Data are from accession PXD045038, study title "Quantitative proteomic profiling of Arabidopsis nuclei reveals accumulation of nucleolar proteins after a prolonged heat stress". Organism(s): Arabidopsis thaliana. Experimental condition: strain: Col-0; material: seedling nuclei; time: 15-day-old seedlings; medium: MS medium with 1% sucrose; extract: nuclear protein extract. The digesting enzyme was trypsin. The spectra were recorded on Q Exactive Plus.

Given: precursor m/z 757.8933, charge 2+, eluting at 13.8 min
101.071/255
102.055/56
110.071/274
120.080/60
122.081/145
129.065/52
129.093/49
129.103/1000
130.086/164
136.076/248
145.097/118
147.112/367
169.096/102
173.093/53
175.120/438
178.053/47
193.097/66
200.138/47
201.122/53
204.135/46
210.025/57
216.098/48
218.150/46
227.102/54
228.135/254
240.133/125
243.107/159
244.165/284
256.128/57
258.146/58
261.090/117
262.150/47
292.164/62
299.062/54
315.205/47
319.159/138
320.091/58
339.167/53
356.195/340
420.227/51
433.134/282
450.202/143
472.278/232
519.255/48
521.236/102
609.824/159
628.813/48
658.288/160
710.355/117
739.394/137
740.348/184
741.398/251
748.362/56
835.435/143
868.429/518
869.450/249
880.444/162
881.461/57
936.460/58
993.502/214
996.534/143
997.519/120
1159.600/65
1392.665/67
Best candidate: LNQYKPIHAMGDK
Assignment confidence: confident
Modified residues: none
Molecular formula: C67H107N19O19S
Precursor mass error: +0.6 ppm
Cleavages seen: 9 of 12
Observed mass: 1513.772 Da
Annotation: 101.071 immonium Q; 110.071 immonium H; 129.103 y1-18; 130.086 y1-17; 136.076 immonium Y; 147.112 y1; 200.138 a2; 228.135 b2; 319.159 y3; 339.167 b3-17; 356.195 b3; 450.202 y4; 519.255 b4; 521.236 y5; 658.288 y6; 868.429 y8; 996.534 y9; 1159.600 y10